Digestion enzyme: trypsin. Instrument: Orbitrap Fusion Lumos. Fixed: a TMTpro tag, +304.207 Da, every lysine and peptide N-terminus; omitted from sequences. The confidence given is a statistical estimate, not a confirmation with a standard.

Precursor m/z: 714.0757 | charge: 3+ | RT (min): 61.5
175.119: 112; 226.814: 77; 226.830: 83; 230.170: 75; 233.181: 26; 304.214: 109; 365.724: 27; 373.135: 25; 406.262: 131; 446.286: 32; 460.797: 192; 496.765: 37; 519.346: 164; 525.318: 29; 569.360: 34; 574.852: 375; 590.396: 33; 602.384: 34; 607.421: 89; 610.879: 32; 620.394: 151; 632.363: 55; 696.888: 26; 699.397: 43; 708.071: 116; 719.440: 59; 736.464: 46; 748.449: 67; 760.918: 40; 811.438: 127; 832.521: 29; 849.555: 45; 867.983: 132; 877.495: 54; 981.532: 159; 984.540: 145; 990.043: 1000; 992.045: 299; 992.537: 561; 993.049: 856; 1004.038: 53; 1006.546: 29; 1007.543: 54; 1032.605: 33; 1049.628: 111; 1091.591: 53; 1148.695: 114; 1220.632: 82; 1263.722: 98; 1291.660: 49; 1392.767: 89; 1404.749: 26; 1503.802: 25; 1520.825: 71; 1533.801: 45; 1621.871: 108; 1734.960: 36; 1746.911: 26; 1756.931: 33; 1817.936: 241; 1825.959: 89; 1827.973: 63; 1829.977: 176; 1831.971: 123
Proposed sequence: TLTQEDVEALEKR (0.99)
Modifications: only the fixed ones | Explained intensity: 42% | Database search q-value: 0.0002 | Observed mass: 2139.205 Da | Stretches of unproven order: none
Fragment ions: 175.119 [y1+], 607.421 [y2+], 304.214 [y2++], 736.464 [y3+], 849.555 [y4+], 460.797 [y5++], 1049.628 [y6+], 525.318 [y6++], 1148.695 [y7+], 574.852 [y7++], 1263.722 [y8+], 632.363 [y8++], 1392.767 [y9+], 696.888 [y9++], 1520.825 [y10+], 760.918 [y10++], 1621.871 [y11+], 811.438 [y11++], 1734.960 [y12+], 867.983 [y12++], 406.262 [b1+], 519.346 [b2+], 620.394 [b3+], 748.449 [b4+], 877.495 [b5+], 1091.591 [b7+], 1220.632 [b8+], 1291.660 [b9+], 1404.749 [b10+], 1533.801 [b11+], 590.396 [y2-NH3+], 719.440 [y3-NH3+], 832.521 [y4-NH3+], 1032.605 [y6-NH3+], 1503.802 [y10-NH3+], 602.384 [b3-H2O+], 708.071 [precursor-H2O+++], 373.135 [internal QED]